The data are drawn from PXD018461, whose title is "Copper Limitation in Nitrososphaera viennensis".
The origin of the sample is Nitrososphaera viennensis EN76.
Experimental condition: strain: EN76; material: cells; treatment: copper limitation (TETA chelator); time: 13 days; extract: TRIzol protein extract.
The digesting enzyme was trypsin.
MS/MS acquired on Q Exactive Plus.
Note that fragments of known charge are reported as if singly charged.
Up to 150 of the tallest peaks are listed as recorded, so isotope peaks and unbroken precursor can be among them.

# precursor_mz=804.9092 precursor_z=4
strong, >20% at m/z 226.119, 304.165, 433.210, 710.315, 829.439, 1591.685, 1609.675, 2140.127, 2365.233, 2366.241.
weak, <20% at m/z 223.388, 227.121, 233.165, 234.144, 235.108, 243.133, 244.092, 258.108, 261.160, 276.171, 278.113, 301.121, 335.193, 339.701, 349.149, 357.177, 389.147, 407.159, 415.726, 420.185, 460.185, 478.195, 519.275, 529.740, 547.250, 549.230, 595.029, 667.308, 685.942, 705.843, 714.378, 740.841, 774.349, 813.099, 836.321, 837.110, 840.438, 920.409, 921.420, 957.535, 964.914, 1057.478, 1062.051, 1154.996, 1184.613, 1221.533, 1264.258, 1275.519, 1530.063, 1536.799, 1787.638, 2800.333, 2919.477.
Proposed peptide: (carb)-FIENYAAPQPATEKKEEGAAAKPAAAATEAK [outside chance]
Annotated peaks: 226.119 = internal PQ; 227.121 = internal PQ iso1; 235.108 = internal YA; 243.133 = internal IE; 244.092 = internal EN; 258.108 = internal EGA; 276.171 = a(2); 278.113 = internal NY; 304.165 = b(2); 349.149 = internal NYA; 357.177 = internal IEN; 389.147 = internal ENY-H2O; 407.159 = internal ENY; 420.185 = internal NYAA; 433.210 = b(3); 478.195 = internal ENYA; 519.275 = y(5); 547.250 = b(4); 710.315 = b(5); 714.378 = y(8)-H2O; 829.439 = y(9); 957.535 = y(10); 1062.051 = y(22)-NH3^2; 2140.127 = y(22); 2365.233 = y(24); 2366.241 = y(24) iso1